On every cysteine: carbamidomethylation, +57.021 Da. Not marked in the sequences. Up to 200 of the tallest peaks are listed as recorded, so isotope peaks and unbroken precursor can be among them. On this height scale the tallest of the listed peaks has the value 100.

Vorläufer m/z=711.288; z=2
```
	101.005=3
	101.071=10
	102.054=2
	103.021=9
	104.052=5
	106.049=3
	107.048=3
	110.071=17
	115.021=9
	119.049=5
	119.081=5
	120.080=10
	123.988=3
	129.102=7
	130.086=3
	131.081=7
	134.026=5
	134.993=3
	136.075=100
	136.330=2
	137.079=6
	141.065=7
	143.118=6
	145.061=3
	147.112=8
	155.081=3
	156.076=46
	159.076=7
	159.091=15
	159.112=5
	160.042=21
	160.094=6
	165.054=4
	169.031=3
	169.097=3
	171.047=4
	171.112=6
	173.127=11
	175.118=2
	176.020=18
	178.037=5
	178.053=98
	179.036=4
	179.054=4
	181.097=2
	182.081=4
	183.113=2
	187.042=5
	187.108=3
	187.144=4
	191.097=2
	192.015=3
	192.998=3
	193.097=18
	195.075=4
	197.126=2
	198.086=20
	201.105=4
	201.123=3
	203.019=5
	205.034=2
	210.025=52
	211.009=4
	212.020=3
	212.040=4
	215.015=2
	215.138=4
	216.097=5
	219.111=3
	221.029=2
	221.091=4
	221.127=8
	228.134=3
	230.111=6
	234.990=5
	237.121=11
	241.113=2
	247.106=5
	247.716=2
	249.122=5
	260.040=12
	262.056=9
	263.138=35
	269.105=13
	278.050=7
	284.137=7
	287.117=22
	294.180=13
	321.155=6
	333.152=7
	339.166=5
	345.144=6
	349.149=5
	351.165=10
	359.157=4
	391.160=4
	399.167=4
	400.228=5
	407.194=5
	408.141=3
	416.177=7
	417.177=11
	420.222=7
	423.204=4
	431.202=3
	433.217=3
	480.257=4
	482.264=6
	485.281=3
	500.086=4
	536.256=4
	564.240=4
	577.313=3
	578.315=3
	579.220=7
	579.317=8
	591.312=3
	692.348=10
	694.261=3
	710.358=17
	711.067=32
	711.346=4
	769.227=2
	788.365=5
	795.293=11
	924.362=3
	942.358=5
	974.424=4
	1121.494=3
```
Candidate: ASGYTFTDYEMH (0.99)
Mods: none | Matched intensity: 27% | Cleavages seen: 7 of 11 | Neutral mass: 1420.561 Da | Cleavage: one end was not made by the enzyme | Stretches of unproven order: A1-S2, Y4-T5, T7-D8, Y9-E10
Ion assignments:
ion	m/z
immonium Y	136.075
y(1)+	156.076
y(2)+	287.117
b(3)-H2O+	198.086
immonium H	110.071
y(2)-H2O+	269.105
y(6)+	795.293
immonium F	120.080
b(2)-H2O+	141.065
b(2)+	159.076
y(4)+	579.220
a(2)+	131.081
immonium Y isotope	137.079
b(3)+	216.097
y(7)+	942.358
immonium M	104.052
y(7)-H2O+	924.362
DYE internal	408.141
immonium E	102.054

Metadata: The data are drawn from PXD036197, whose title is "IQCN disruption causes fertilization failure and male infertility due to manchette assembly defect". This sample is of Mus musculus origin. The study examines how loss of the IQ-motif protein IQCN causes sperm head defects and fertilization failure. Calmodulin was immunoprecipitated from testes of wild-type and Iqcn knockout mice (two per group) and co-precipitated proteins were quantified label-free by LC-MS to find calmodulin-binding proteins altered by IQCN loss. Experimental condition: strain: C57BL/6J; material: testis; time: 8 weeks of age; extract: calmodulin immunoprecipitation eluate. Protease: trypsin. Acquisition was done on Q Exactive HF. Where isotope peaks gave a fragment's charge, it was converted to its singly charged m/z.